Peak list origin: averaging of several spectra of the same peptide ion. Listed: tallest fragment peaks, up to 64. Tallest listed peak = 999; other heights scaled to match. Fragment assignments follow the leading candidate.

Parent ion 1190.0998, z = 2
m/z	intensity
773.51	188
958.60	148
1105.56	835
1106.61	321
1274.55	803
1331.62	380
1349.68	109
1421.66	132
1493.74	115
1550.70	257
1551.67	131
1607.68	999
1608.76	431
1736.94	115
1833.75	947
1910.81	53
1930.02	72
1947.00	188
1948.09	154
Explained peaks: {"958.60": "y6", "1105.56": "y7 +F", "1550.70": "y11", "1833.75": "y14 +PGE", "1947.00": "y15 +L", "1274.55": "b9", "1421.66": "b10 +F", "1607.68": "b12 +AD", "1331.62": "y9-NH3", "1930.02": "y15-NH3", "1910.81": "b15-H2O", "1736.94": "y13 or b13-H2O", "1106.61": "y7+i", "1551.67": "y11+i", "1608.76": "b12+i", "1948.09": "y15+i"}
Potential peptides:
  [+304.2054]-QLPGESDQDFADFSSK[+304.2054] (0.90)
PTMs: an iTRAQ 8-plex tag on the N-terminus and an iTRAQ 8-plex tag on K16
Formula: C90[13C]14H159N25[15N]2O36
Explained intensity: 94%
Cleavages seen: 6 of 15
Source protein: Chloroplast stem-loop binding protein of 41 kDa b, chloroplastic (CSP41B, Q9SA52)
Position in protein: 93-108
Species: Arabidopsis thaliana
Stretches of unproven order: P3-E5, S6-D9, A11-D12, F13-K16

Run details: The sample was prepared from Arabidopsis thaliana. Fragmented using CID. Fragments were measured at unit resolution, so match them within 0.5 m/z.